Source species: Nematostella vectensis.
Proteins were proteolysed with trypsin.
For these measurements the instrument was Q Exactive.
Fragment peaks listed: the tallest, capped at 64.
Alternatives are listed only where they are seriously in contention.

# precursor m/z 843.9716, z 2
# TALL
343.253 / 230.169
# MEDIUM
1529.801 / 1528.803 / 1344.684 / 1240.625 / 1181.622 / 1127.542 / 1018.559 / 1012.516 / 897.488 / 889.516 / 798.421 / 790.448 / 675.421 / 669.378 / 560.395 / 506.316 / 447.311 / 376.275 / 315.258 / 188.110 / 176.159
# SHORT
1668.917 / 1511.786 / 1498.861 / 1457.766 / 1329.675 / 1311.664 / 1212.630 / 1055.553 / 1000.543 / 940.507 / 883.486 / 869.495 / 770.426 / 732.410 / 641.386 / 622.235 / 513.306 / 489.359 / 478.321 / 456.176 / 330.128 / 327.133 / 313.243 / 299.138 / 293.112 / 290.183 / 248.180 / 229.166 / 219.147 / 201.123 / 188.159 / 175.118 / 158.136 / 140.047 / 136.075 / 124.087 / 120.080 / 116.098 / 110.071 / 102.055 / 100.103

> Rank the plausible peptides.
1) (+229.16)-LYYEVDDIAK(+229.16) [confident, 99%]

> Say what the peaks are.
- 102.06: imm(E)
- 136.08: imm(Y)
- 230.17: cleaved tag
- 293.11: internal YE
- 299.14: internal YY-CO
- 315.26: a1
- 327.13: internal YY
- 330.13: internal VDD
- 343.25: b1
- 376.28: y1
- 447.31: y2
- 456.18: internal YYE
- 478.32: a2
- 506.32: b2
- 560.40: y3
- 641.39: a3
- 669.38: b3
- 675.42: y4
- 770.43: a4
- 790.45: y5
- 798.42: b4
- 869.50: a5
- 889.52: y6
- 897.49: b5
- 1000.54: y7-H2O
- 1012.52: b6
- 1018.56: y7
- 1127.54: b7
- 1181.62: y8
- 1212.63: a8
- 1240.63: b8
- 1311.66: b9
- 1344.68: y9

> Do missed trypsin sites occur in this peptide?
Zero missed sites.

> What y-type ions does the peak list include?
y1, y2, y3, y4, y5, y6, y7, y8 and y9.